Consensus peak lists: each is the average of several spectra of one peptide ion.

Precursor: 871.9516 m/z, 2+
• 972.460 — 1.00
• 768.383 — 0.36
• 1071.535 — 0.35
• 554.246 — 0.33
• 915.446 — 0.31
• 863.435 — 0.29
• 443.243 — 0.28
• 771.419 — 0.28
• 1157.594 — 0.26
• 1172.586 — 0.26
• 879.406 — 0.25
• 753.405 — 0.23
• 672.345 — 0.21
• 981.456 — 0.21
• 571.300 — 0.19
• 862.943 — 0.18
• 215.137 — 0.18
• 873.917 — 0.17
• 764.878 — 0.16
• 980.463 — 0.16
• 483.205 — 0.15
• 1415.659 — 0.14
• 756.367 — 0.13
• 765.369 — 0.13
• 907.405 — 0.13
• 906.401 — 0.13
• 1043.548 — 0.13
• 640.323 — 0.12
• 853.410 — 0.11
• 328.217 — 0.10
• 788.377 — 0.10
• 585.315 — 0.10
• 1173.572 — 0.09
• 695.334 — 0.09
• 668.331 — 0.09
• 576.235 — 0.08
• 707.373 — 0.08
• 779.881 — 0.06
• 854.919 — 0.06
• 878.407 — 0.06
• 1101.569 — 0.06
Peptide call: TLLDQTVGFTISYER (99%)
Calculated monoisotopic mass: 1741.8887 Da; Order taken from the database: T1-L2, T10-I11, S12-R15
Peaks accounted for:
554.246: y4
768.383: y6
915.446: y7
972.460: y8
1071.535: y9
1172.586: y10
1415.659: y12
764.878: y13++
215.137: b2
328.217: b3
443.243: b4
571.300: b5
672.345: b6
771.419: b7
756.367: y13-NH3++
753.405: b7-H2O
862.943: parent-H2O++
863.435: parent-NH3++
765.369: y13++ 13C
1173.572: y10 13C

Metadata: The biological material was derived from Zea mays. Fragmentation used: CID.